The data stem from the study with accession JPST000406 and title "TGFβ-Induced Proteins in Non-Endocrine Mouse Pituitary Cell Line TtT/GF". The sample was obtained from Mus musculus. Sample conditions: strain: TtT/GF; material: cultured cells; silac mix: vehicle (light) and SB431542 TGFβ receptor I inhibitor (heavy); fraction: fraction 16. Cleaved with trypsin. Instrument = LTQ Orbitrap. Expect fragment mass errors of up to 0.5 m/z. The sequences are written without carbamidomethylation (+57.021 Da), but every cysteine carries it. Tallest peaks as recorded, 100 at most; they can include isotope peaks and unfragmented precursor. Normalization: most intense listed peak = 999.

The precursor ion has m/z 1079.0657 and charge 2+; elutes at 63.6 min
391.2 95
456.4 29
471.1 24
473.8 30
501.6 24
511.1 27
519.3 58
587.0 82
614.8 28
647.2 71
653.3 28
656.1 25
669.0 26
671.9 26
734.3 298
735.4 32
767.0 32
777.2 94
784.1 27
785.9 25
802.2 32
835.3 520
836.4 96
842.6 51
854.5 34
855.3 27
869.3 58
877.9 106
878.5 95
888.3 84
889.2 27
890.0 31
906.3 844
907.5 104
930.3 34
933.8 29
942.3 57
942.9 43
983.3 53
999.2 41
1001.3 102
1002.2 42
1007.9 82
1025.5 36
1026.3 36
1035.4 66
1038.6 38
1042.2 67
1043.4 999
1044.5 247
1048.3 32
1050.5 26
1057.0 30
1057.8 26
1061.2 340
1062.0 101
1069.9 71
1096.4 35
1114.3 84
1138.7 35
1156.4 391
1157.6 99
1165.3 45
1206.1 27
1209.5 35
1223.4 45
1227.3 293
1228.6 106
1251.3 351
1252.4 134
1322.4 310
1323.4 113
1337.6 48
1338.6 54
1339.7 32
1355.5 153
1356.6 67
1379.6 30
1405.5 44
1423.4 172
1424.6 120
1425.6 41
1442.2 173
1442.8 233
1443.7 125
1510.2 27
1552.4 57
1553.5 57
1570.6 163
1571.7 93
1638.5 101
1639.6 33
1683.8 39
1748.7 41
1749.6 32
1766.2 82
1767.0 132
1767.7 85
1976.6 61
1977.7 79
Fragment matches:
y3 391.2
b5 473.8
y4 519.3
b6 587.0
y5 647.2
y6 734.3
y6 13C 735.4
b8-H2O 784.1
y14^2 785.9
b8 802.2
y7 835.3
y7 13C 836.4
y16^2 877.9
y8-H2O 888.3
y8 906.3
y8 13C 907.5
b9 930.3
y17^2 942.3
b10-H2O 983.3
b10 1001.3
b10 13C 1002.2
y18^2 1007.9
y9-H2O 1025.5
y9-NH3 1026.3
y9 1043.4
y9 13C 1044.5
p-H2O^2 1069.9
b11-H2O 1096.4
b11 1114.3
y10 1156.4
y10 13C 1157.6
y11-H2O 1209.5
a12 1223.4
y11 1227.3
b12 1251.3
b12 13C 1252.4
b13 1322.4
b13 13C 1323.4
y12-H2O 1337.6
y12-NH3 1338.6
y12-NH3 13C 1339.7
y12 1355.5
y12 13C 1356.6
b14-H2O 1405.5
b14 1423.4
y13 1442.8
y13 13C 1443.7
y14 1570.6
y14 13C 1571.7
b16 1638.5
b16 13C 1639.6
y15 1683.8
b17-H2O 1748.7
b19 1976.6
b19 13C 1977.7
Suggested sequence: AAMEALQSQALHATSQQPLR[Label:13C(6)]
Est. probability: 99%
Mods: a heavy SILAC label on R20
Precursor mass error: +3.0 ppm
Matched intensity: 75%
Cleavages seen: 17 of 19
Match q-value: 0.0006
From protein: Septin-8 (Septin8, Q8CHH9)
Protein positions: 403-422
Neutral mass: 2156.117 Da
Residues the ladder does not order: P18-L19